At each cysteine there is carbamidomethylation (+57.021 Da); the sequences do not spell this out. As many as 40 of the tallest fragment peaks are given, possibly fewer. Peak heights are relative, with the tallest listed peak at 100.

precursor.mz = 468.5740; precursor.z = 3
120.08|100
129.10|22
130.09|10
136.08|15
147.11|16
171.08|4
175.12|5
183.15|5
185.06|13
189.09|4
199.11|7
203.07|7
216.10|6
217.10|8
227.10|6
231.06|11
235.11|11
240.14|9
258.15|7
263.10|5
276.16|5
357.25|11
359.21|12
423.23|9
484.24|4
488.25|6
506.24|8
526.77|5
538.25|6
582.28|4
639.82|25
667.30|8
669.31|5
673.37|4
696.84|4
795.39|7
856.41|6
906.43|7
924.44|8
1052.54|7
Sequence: YRGQ(deam)YNTYPIK
Certainty: 70%
Alternative assignments: anything else (confidence 30%)
Precursor neutral mass: 1402.700 Da
Ion assignments:
mz,ion
129.10,y_1-H2O+
130.09,y_1-NH3+
136.08,Y immonium
147.11,y_1+
357.25,y_3+
359.21,y_6-H2O++
506.24,b_4+
669.31,b_5+

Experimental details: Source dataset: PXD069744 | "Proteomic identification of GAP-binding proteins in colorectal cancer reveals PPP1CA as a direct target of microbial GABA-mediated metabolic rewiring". The sample material stems from Homo sapiens. Conditions of this sample: strain: RKO; material: cell lysate; health: colorectal cancer; treatment: glyceraldehyde 3-phosphate. Protease: trypsin. Fragmentation was carried out by HCD, with Orbitrap Fusion Lumos as the instrument.